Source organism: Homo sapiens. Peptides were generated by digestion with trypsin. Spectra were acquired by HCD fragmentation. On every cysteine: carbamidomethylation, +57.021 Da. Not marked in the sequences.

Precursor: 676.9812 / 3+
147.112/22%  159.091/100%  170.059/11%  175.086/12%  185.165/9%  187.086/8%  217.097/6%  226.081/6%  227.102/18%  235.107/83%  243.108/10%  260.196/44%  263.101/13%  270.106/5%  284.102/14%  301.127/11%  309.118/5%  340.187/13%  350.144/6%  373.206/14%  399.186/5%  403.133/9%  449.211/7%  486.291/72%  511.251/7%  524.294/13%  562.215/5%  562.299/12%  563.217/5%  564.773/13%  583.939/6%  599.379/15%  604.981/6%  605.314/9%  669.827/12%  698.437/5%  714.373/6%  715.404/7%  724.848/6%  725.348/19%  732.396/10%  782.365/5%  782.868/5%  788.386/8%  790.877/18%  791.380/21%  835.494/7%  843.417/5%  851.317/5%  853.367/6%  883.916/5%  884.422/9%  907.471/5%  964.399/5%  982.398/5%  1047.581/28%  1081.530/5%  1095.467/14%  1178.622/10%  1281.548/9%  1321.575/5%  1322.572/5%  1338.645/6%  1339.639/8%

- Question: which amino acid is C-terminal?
  K (lysine).

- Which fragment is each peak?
  y1 +K = 147.112, y2 +I = 260.196, y4 +PE = 486.291, y5 +I = 599.379, y6 +V = 698.437, y7 +H = 835.494, y9 +PD = 1047.581, y9++ = 524.294, y10 +M = 1178.622, y11 +C = 1338.645, y11++ = 669.827, y13++ +NQ = 790.877, y14++ +W = 883.916, b2 +DF = 263.101, b4 +WN = 563.217, b6 +QC = 851.317, y12-H2O++ = 724.848, y12-NH3++ = 725.348, y13-NH3++ = 782.365, a2 = 235.107, int PE = 227.102, int NQ = 243.108, int WN = 301.127, int IPE = 340.187, int PDH = 350.144, int PDHV = 449.211, int PDHVI = 562.299, W immonium = 159.091, y13-NH3++ 13C = 782.868, y13++ 13C = 791.380, y14++ 13C = 884.422, y11 13C = 1339.639

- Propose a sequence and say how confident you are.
  DFWNQCMPDHVIPEIK
Certainty: 99%

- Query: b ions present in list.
  b2, b4 and b6.

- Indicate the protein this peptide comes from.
  Probable ATP-dependent RNA helicase DHX40 (DHX40, Q8IX18), residues 412 to 427.